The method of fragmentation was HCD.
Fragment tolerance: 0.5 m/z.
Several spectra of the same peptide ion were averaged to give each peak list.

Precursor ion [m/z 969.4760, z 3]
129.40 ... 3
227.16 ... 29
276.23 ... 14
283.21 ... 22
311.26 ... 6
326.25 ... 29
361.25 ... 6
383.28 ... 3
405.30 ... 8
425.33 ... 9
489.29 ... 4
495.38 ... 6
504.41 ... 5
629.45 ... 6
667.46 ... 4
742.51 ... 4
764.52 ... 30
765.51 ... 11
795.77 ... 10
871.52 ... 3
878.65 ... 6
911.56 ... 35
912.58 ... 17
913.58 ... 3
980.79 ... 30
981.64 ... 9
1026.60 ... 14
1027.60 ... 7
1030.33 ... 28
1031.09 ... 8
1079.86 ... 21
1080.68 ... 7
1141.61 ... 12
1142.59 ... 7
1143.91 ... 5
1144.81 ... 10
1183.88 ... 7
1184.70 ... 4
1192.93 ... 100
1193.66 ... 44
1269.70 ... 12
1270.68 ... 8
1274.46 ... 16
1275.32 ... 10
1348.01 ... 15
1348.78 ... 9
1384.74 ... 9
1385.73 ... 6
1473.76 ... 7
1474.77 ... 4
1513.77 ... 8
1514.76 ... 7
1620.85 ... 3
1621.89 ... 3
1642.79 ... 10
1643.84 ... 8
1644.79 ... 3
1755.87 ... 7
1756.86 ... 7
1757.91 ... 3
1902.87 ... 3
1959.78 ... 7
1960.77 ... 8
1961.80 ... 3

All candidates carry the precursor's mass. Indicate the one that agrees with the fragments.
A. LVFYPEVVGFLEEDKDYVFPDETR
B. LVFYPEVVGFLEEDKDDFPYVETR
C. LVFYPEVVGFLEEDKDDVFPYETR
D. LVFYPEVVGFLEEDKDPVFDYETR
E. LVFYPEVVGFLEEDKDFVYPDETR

Answer: B

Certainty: almost certain
Explained peaks: 276.23 -> y2, 405.30 -> y3, 495.38 -> a4, 504.41 -> y4, 667.46 -> y5, 764.52 -> y6, 765.51 -> y6 iso1, 795.77 -> y20+++, 878.65 -> y14++, 911.56 -> y7, 912.58 -> y7 iso1, 980.79 -> y16++, 1026.60 -> y8, 1027.60 -> y8 iso1, 1030.33 -> y17++, 1079.86 -> y18++, 1141.61 -> y9, 1142.59 -> y9 iso1, 1183.88 -> y20-H2O++, 1192.93 -> y20++, 1269.70 -> y10, 1270.68 -> y10 iso1, 1274.46 -> y21++, 1348.01 -> y22++, 1384.74 -> y11, 1385.73 -> y11 iso1, 1513.77 -> y12, 1514.76 -> y12 iso1, 1642.79 -> y13, 1643.84 -> y13 iso1, 1755.87 -> y14, 1756.86 -> y14 iso1, 1902.87 -> y15